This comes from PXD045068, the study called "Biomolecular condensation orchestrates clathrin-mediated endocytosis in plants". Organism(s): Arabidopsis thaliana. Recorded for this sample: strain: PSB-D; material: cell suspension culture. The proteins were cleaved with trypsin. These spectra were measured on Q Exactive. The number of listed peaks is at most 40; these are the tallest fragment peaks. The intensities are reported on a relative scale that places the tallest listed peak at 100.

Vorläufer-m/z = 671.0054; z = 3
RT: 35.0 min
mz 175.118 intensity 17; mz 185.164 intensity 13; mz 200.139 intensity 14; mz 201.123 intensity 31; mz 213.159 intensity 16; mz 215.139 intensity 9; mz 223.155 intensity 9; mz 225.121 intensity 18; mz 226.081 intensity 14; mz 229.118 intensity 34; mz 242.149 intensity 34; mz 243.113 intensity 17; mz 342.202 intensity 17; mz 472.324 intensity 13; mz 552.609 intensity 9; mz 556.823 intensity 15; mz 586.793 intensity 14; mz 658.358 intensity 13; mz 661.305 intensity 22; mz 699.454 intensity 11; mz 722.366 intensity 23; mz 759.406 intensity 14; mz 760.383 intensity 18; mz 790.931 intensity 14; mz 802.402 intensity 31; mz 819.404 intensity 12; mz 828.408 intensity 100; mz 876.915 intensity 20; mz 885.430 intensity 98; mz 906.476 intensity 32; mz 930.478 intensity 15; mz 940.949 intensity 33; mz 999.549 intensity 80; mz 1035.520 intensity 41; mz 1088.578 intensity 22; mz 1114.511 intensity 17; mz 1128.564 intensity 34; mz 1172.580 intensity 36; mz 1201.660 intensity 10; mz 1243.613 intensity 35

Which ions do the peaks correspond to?
175.12 is y1, 658.36 is y6, 759.41 is y7, 906.48 is y8, 1035.52 is y9, 1172.58 is y10, 586.79 is y10++, 1243.61 is y11, 722.37 is y13++, 828.41 is y15++, 552.61 is y15+++, 885.43 is y16++, 242.15 is b2, 819.40 is y15-H2O++, 876.92 is y16-NH3++, 940.95 is y17-NH3++, 225.12 is b2-NH3, 201.12 is int. SI

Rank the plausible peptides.
IQNPDSIAHEFTGLQANR (prob. 99%)